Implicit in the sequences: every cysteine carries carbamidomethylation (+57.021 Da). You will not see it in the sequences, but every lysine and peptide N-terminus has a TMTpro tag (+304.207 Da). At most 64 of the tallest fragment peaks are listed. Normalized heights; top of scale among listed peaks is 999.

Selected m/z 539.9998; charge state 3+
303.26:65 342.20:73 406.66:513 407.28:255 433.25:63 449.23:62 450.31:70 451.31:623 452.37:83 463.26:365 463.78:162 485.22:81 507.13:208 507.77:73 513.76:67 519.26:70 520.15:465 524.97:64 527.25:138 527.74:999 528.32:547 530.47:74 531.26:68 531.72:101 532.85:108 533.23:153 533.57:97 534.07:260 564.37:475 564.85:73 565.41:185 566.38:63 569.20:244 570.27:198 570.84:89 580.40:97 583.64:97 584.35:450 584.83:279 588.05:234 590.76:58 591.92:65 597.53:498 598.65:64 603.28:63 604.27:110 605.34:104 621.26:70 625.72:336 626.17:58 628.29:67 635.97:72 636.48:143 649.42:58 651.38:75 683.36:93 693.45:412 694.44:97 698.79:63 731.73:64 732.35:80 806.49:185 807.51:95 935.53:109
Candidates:
1) QHLEIELK (0.99)
Mods: only the fixed ones | Formula: C61[13C]14H126N14[15N]4O20 | Calculated monoisotopic mass: 1616.9747 Da | Mass error: +1.8 ppm | Share of listed intensity explained: 43% | Observed mass: 1616.978 Da | Stretches of unproven order: Q1-H2
Annotation:
303.26 65 n/a
342.20 73 b3^2
406.66 513 b4^2
407.28 255 n/a
433.25 63 n/a
449.23 62 n/a
450.31 70 n/a
451.31 623 y1
452.37 83 y1 13C
463.26 365 b5^2
463.78 162 n/a
485.22 81 n/a
507.13 208 n/a
507.77 73 n/a
513.76 67 n/a
519.26 70 n/a
520.15 465 n/a
524.97 64 y6^2
527.25 138 n/a
527.74 999 b6^2
528.32 547 n/a
530.47 74 n/a
531.26 68 n/a
531.72 101 n/a
532.85 108 n/a
533.23 153 n/a
533.57 97 n/a
534.07 260 prec-H2O^3
564.37 475 y2
564.85 73 n/a
565.41 185 n/a
566.38 63 n/a
569.20 244 n/a
570.27 198 n/a
570.84 89 n/a
580.40 97 n/a
583.64 97 n/a
584.35 450 b7^2
584.83 279 n/a
588.05 234 n/a
590.76 58 n/a
591.92 65 n/a
597.53 498 n/a
598.65 64 n/a
603.28 63 n/a
604.27 110 n/a
605.34 104 n/a
621.26 70 n/a
625.72 336 n/a
626.17 58 n/a
628.29 67 n/a
635.97 72 n/a
636.48 143 n/a
649.42 58 n/a
651.38 75 n/a
683.36 93 b3
693.45 412 y3
694.44 97 y3 13C
698.79 63 n/a
731.73 64 n/a
732.35 80 n/a
806.49 185 y4
807.51 95 y4 13C
935.53 109 y5

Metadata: In terms of species, the sample is from Macaca mulatta. Recorded for this sample: run type: fraction series; material: seminal fluid; mixed conditions: pre-THC, moderate THC, heavy THC and post-discontinuation samples plus pooled reference. Protein cleavage by trypsin. MS/MS acquired on Orbitrap Fusion. Fragment m/z values are accurate only to about 0.5.